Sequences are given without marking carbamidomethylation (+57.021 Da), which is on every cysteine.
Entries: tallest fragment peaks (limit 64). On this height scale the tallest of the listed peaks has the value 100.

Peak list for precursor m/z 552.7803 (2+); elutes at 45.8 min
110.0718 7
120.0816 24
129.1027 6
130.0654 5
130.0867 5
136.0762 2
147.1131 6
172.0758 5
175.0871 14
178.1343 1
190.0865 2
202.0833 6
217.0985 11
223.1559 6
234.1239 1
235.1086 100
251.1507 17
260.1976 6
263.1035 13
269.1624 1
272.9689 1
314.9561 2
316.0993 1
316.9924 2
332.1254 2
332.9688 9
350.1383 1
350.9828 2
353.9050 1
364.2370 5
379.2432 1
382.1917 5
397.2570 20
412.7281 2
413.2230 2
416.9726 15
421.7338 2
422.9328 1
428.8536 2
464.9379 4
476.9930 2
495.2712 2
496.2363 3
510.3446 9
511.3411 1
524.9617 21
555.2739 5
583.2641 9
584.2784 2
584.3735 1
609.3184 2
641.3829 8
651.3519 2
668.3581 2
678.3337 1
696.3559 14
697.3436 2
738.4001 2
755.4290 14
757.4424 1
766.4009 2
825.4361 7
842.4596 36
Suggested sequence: DFSNMLHLK 99%
Protein match: Leucine-rich repeat neuronal protein 3 (LRRN3, Q9H3W5)
Protein positions: 279-287
Species: Homo sapiens
Peak labels:
* 147.11 = y1 +K
* 260.20 = y2 +L
* 397.26 = y3 +H
* 510.34 = y4 +L
* 641.38 = y5 +M
* 755.43 = y6 +N
* 842.46 = y7 +S
* 421.73 = y7++
* 495.27 = y8++ +F
* 263.10 = b2 +DF
* 350.14 = b3 +S
* 129.10 = y1-H2O
* 130.09 = y1-NH3
* 738.40 = y6-NH3
* 825.44 = y7-NH3
* 412.73 = y7-H2O++
* 413.22 = y7-NH3++
* 332.13 = b3-H2O
* 235.11 = a2
* 202.08 = int SN
* 223.16 = int LH-CO
* 251.15 = int LH
* 364.24 = int LHL
* 382.19 = int MLH
* 496.24 = int NMLH
* 110.07 = immonium H
* 120.08 = immonium F

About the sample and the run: Source organism: Homo sapiens. Fragmentation | HCD.